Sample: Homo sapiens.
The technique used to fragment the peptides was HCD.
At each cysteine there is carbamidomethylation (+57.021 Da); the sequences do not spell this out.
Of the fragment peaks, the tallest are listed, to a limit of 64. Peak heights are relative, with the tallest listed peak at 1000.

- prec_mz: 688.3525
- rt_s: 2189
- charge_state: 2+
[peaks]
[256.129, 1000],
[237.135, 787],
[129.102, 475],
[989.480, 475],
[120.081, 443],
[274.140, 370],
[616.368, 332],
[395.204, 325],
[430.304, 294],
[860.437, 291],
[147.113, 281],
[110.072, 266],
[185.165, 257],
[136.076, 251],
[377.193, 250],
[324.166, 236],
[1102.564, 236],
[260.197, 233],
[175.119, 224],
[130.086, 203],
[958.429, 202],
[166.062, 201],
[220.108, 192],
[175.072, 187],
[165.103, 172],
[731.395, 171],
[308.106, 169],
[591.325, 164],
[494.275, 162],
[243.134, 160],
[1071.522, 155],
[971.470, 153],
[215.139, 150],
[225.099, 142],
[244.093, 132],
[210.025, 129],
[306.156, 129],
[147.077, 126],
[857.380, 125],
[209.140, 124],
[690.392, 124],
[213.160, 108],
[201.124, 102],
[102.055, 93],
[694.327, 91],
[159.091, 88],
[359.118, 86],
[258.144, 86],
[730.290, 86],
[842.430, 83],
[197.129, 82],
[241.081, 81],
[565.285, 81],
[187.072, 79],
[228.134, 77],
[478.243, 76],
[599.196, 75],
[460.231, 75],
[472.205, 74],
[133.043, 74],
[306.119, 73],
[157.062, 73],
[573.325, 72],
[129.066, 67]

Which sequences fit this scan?
SSVIEEDGEGLLK (prob. 99%)

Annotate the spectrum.
b3-H2O at 256.13 | y1-H2O at 129.10 | y9 at 989.48 | b3 at 274.14 | y6 at 616.37 | y4 at 430.30 | y8 at 860.44 | y1 at 147.11 | y10 at 1102.56 | y2 at 260.20 | y1-NH3 at 130.09 | b2 at 175.07 | y7 at 731.40 | y9-H2O at 971.47 | internal GEG at 244.09 | a2 at 147.08 | immonium E at 102.06 | internal DGEG at 359.12 | y8-H2O at 842.43 | b2-H2O at 157.06

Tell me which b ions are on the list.
b2 and b3.

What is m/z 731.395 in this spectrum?
The peak at m/z 731.395 is y7: the last 7 residues (DGEGLLK), charge 1+.